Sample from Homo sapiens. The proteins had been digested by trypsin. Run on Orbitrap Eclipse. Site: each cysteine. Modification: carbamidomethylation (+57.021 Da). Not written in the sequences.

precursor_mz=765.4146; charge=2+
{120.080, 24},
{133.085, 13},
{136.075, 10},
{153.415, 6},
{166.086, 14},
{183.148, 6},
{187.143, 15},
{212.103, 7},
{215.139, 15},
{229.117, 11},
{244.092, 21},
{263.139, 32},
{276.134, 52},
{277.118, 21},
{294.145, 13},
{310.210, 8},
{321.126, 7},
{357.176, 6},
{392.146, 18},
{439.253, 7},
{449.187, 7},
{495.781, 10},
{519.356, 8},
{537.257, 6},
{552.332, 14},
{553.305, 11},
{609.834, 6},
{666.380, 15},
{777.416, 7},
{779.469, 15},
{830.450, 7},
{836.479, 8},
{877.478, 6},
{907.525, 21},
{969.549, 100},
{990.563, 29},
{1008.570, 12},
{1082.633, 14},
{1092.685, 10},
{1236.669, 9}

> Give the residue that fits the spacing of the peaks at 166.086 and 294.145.
For a gap of 128.059, the match is glutamine (Q), with residue mass 128.059.

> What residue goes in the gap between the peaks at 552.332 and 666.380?
The gap equals 114.048 and corresponds to asparagine (N), which has a residue mass of 114.043.

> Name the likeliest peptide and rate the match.
IPVIENLGATLDQF
How sure: confident

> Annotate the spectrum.
166.086 [y1], 294.145 [y2], 310.210 [b3], 552.332 [b5], 666.380 [b6], 779.469 [b7], 836.479 [b8], 907.525 [b9], 1008.570 [b10], 1236.669 [b12], 276.134 [y2-H2O], 277.118 [y2-NH3], 392.146 [y3-NH3], 990.563 [b10-H2O], 183.148 [a2], 357.176 [int IEN], 439.253 [int PVIE], 120.080 [Imm-F]

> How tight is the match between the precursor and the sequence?
The calculated m/z is 765.4141, so the error is +0.6 ppm.

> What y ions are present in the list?
y1 and y2.